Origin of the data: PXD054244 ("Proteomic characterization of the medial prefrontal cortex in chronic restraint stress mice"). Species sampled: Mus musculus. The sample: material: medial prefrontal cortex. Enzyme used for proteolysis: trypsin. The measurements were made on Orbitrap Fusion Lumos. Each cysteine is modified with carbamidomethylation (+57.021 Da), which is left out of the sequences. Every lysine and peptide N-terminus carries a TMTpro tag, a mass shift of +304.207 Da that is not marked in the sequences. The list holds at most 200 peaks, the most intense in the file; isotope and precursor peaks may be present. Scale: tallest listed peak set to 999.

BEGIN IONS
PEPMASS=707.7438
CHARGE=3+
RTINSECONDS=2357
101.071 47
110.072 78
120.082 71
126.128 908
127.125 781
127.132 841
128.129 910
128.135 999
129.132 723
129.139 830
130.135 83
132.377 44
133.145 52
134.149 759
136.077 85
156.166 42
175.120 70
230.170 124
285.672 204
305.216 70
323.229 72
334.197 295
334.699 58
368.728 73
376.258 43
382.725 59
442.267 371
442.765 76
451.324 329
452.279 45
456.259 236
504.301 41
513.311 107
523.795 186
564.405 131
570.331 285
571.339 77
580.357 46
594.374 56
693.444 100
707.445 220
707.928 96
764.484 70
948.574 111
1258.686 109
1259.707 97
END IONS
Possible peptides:
1) HAGPPFYVPSAELK (99%)
Elemental formula: C88[13C]14H155N19[15N]4O25 | Share of listed intensity explained: 87% | Bonds covered: 11 of 13 | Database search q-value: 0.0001 | Source protein: Thiopurine S-methyltransferase (Tpmt, O55060) | Measured neutral mass: 2120.210 Da | Order not shown by the fragments: Y7-V8, P9-S10
Peak assignments:
451.324,y1
564.405,y2
693.444,y3
764.484,y4
948.574,y6
442.267,b1
513.311,b2
570.331,b3
285.672,b3(2+)
334.197,b4(2+)
382.725,b5(2+)
456.259,b6(2+)
110.072,immonium H
120.082,immonium F
136.077,immonium Y
305.216,whole tag
126.128,reporter
127.125,reporter
127.132,reporter
128.129,reporter
128.135,reporter
129.132,reporter
129.139,reporter
130.135,reporter
133.145,reporter
134.149,reporter
334.699,b4(2+) M+1
571.339,b3 M+1